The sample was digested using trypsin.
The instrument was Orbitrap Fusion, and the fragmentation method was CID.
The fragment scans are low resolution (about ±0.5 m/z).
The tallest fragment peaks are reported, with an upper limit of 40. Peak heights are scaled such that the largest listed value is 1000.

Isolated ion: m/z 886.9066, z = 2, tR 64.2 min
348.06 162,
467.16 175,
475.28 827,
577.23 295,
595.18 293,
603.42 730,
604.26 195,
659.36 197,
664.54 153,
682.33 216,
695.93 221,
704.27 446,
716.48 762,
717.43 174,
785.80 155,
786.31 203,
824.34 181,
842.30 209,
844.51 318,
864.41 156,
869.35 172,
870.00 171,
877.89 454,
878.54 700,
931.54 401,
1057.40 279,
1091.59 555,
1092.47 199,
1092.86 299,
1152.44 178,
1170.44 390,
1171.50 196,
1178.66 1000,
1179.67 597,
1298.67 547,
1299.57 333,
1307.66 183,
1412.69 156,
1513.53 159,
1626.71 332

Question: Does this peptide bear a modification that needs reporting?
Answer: Affirmative: carbamidomethylation on C7.

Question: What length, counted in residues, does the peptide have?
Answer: The peptide is 15 residues long.

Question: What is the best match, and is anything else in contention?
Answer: DSYTQSC[Carbamidomethyl]SQLQNTIK - very strong, 99%

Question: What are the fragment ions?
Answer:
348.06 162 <b3-H2O>,
467.16 175 <b4>,
475.28 827 <y4>,
577.23 295 <b5-H2O>,
595.18 293 <b5>,
603.42 730 <y5>,
604.26 195 <y5 M+1>,
659.36 197 <none>,
664.54 153 <none>,
682.33 216 <b6>,
695.93 221 <none>,
704.27 446 <y12²⁺>,
716.48 762 <y6>,
717.43 174 <y6 M+1>,
785.80 155 <none>,
786.31 203 <y13²⁺>,
824.34 181 <b7-H2O>,
842.30 209 <b7>,
844.51 318 <y7>,
864.41 156 <none>,
869.35 172 <none>,
870.00 171 <none>,
877.89 454 <precursor-H2O²⁺>,
878.54 700 <none>,
931.54 401 <y8>,
1057.40 279 <b9>,
1091.59 555 <y9>,
1092.47 199 <y9 M+1>,
1092.86 299 <none>,
1152.44 178 <b10-H2O>,
1170.44 390 <b10>,
1171.50 196 <b10 M+1>,
1178.66 1000 <y10>,
1179.67 597 <y10 M+1>,
1298.67 547 <b11>,
1299.57 333 <b11 M+1>,
1307.66 183 <none>,
1412.69 156 <b12>,
1513.53 159 <b13>,
1626.71 332 <b14>

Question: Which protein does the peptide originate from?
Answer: UspA domain-containing protein (AB1Y20_006659, A0AB34IYE3), residues 284 to 298.